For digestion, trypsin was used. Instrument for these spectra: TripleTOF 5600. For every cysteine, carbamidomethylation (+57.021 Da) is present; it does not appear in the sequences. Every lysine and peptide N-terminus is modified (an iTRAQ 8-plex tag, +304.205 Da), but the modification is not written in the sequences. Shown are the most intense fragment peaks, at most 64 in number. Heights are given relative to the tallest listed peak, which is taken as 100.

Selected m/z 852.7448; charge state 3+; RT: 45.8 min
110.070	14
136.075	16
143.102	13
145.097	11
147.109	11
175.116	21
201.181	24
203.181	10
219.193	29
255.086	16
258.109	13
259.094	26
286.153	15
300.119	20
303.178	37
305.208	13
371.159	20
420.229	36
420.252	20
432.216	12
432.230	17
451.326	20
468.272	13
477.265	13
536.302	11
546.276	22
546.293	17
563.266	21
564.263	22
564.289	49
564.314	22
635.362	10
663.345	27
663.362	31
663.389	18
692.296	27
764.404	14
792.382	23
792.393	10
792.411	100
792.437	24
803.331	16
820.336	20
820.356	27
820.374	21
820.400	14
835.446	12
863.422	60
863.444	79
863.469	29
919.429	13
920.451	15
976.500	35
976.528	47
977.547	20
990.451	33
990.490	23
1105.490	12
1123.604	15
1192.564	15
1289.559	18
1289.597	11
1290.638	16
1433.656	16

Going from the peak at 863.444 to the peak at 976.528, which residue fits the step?
The interval measures 113.084 and matches leucine or isoleucine (L/I), residue mass 113.084.

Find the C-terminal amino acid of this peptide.
Arginine (R)

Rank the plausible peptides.
DGSVEALFSGPSDAVQEMEQR, probability 0.99

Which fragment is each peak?
* 175.12 = y1
* 258.11 = int(QE)
* 286.15 = y2-NH3
* 300.12 = int(PSD)
* 303.18 = y2
* 371.16 = int(PSDA)
* 432.22 = y3
* 477.27 = b2
* 536.30 = a3
* 546.28 = b3-H2O
* 563.27 = y4
* 564.29 = b3
* 663.36 = b4
* 692.30 = y5
* 792.41 = b5
* 803.33 = y6-NH3
* 820.36 = y6
* 835.45 = a6
* 863.44 = b6
* 919.43 = y7
* 976.53 = b7
* 990.45 = y8
* 1105.49 = y9
* 1123.60 = b8
* 1289.60 = y11
* 1433.66 = y13

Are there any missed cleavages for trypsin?
No, none.

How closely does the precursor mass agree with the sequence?
theoretical_mz=852.7445; error=+0.4 ppm.

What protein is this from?
acylphosphatase (Ahy_A02g005514, A0A445E6Y8), residues 110 to 130.

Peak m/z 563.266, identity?
The peak at m/z 563.266 is the ion y4, which here means the last 4 residues (MEQR), charge 1+.